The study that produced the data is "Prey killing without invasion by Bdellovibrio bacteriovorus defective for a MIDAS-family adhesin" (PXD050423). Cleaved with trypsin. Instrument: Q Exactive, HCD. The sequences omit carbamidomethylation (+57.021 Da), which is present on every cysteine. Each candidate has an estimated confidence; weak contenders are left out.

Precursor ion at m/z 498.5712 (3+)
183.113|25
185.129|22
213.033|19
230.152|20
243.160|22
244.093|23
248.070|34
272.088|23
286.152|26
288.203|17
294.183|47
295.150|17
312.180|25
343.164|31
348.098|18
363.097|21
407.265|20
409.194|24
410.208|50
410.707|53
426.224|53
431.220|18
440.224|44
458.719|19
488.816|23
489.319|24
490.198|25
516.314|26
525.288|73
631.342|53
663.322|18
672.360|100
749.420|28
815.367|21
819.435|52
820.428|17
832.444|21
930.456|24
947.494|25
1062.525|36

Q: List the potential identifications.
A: ALSCDQFFVNHR [very high, 99%]

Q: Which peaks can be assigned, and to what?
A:
mz,ion
312.180,y2
426.224,y3
525.288,y4
672.360,y5
819.435,y6
947.494,y7
1062.525,y8
185.129,b2
295.150,y2-NH3
409.194,y3-NH3
930.456,y7-NH3
363.097,int(SCD)

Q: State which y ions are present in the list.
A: y2, y3, y4, y5, y6, y7 and y8.

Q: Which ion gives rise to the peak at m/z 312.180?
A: It is y2 at m/z 312.180: the last 2 residues (HR), charge 1+.